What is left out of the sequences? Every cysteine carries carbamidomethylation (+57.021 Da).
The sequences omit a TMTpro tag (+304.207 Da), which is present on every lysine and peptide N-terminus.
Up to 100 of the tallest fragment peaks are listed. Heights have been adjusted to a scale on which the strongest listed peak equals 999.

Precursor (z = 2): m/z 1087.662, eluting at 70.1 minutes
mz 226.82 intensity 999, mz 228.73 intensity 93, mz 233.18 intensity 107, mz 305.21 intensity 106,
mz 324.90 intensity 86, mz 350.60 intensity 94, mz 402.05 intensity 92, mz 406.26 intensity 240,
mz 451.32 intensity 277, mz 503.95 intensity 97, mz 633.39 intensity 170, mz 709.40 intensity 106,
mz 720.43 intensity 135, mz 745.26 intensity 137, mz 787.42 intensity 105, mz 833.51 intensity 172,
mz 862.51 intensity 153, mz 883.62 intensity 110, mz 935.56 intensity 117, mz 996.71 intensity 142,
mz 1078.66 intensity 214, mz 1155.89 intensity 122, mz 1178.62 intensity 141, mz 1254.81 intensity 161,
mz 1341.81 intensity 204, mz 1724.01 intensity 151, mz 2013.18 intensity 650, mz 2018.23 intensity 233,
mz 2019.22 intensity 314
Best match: TLNSLSEELKK
Confidence in the match: firm
Alternatives: nothing close
Modifications: only the fixed ones | Monoisotopic mass: 2173.3140 Da | Backbone bonds with an ion: 8 of 10 | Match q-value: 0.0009 | Source protein: Ribosome-recycling factor (frr, P61302) | Position in protein: 17-27 | Species: Bdellovibrio bacteriovorus | Measured neutral mass: 2173.309 Da | Residues whose order the peaks leave open: L2-N3
Fragment assignments:
305.21,whole tag
406.26,b1
451.32,y1
633.39,b3
720.43,b4
833.51,b5
862.51,b10 2+
883.62,y2
996.71,y3
1078.66,parent-H2O 2+
1178.62,b8
1254.81,y5
1341.81,y6
1724.01,b10

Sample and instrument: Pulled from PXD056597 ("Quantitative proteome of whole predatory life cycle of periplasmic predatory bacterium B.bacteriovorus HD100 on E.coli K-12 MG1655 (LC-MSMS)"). Source species: Bdellovibrio bacteriovorus HD100. Proteolysis was carried out with trypsin. Run on Orbitrap Fusion Lumos.